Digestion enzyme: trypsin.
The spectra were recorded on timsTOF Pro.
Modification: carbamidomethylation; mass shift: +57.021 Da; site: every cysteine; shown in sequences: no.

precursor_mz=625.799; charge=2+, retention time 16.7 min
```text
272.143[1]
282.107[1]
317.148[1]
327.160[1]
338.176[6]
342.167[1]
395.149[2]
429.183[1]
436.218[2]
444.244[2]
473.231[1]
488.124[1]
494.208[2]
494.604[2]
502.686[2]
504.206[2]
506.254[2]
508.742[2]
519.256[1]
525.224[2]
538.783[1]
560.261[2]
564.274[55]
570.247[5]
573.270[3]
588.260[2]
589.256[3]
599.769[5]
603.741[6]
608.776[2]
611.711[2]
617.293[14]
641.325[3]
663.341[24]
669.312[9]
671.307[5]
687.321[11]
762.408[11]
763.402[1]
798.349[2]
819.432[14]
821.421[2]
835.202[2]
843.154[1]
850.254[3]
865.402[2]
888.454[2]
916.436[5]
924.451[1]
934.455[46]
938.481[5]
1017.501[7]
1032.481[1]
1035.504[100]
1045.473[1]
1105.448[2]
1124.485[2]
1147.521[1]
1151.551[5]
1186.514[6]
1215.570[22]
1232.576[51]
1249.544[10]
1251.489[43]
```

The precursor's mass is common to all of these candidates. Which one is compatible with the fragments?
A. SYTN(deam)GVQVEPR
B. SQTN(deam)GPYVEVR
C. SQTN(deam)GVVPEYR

SQTN(deam)GVVPEYR, listed as C. Compare the matched b and y ions: 0 for A, 5 for B and 10 for C.

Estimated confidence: 0.99
Peak identities:
338.176 y2
564.274 y4
663.341 y5
762.408 y6
819.432 y7
934.455 y8
1035.504 y9
317.148 b3
588.260 b6
687.321 b7
916.436 y8-H2O
1017.501 y9-H2O
570.247 b6-H2O
669.312 b7-H2O
560.261 a6
617.293 precursor-NH3++